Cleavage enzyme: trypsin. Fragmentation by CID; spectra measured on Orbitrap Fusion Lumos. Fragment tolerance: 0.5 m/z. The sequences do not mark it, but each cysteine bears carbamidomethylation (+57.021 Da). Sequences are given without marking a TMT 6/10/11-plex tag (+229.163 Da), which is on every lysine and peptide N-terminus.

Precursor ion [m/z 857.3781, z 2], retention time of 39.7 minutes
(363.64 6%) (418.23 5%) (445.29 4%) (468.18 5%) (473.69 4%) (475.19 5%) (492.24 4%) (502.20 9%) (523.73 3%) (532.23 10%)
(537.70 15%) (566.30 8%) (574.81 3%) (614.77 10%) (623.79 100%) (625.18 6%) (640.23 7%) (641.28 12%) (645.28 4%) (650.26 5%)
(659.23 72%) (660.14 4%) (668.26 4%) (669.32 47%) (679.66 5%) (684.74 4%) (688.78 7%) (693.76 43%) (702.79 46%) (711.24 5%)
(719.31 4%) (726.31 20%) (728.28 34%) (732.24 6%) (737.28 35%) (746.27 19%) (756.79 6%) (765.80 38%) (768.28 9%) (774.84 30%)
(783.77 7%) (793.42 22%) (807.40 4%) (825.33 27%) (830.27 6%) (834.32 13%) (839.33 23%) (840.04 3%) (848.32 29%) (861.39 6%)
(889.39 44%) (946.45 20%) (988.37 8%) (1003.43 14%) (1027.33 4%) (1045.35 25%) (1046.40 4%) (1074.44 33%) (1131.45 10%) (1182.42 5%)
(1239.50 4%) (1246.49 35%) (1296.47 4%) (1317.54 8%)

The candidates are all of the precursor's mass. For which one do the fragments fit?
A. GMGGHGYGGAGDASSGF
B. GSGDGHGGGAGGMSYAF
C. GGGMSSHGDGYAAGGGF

Best fit: A
For the b and y ions, the match counts are 31 for A, 3 for B and 4 for C.

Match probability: 0.99
Marked peaks:
623.79 → b12++
659.23 → b13++
669.32 → b5
702.79 → b14++
889.39 → b7
1246.49 → b12
1074.44 → b10
774.84 → b16++
848.32 → prec-H2O++
825.33 → y10
1045.35 → y12
726.31 → b6
946.45 → b8
746.27 → b15++
537.70 → b10++
1003.43 → b9
641.28 → a5
532.23 → b4
614.77 → b12-H2O++
1131.45 → b11
502.20 → b9++
768.28 → y9
988.37 → y11
1317.54 → b13
640.23 → y7
861.39 → a7
711.24 → y8
475.19 → b3
468.18 → y5
1182.42 → y13
418.23 → b2
1296.47 → y15
1239.50 → y14
1027.33 → y12-H2O
1046.40 → y12 isotope
807.40 → y10-H2O